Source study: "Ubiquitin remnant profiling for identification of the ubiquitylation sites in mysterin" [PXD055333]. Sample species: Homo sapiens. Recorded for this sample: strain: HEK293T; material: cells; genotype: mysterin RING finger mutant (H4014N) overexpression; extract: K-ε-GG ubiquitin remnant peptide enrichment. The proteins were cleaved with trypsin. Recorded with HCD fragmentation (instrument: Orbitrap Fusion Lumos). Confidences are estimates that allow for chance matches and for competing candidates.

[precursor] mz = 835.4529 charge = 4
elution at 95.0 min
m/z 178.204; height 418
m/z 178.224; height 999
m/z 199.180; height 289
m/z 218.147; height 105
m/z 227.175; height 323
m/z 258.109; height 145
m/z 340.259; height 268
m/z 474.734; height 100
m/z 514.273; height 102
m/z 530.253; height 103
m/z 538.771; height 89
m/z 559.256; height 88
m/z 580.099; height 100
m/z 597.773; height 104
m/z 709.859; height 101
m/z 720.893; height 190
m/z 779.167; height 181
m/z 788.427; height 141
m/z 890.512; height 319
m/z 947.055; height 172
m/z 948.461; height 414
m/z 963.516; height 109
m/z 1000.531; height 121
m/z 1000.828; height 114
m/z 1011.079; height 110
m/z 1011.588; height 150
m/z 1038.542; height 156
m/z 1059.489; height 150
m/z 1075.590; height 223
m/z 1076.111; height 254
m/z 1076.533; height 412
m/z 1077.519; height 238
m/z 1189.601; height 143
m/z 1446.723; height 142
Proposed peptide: LLLLLQDKDKEVEELLQEIQC[+57.0215]EK[+114.0429]AQAK
Conf.: 90%
PTMs: carbamidomethylation on C21 and a diglycine remnant of ubiquitin on K23; Calculated monoisotopic mass: 3337.7803 Da; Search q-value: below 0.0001; Neutral mass: 3337.782 Da; Order taken from the database: L4-L15, E22-Q25, A26-K27
Fragment matches:
218.147 y2
788.427 y6
948.461 y7
474.734 y7^2+
1076.533 y8
538.771 y8^2+
1189.601 y9
1446.723 y11
1000.531 y24^3+
227.175 b2
340.259 b3
890.512 b15^2+
947.055 b16^2+
1011.079 b17^2+
1075.590 b18^2+
1059.489 y8-17
530.253 y8-17^2+
199.180 a2
258.109 internal-QE
1011.588 b17^2+ M+1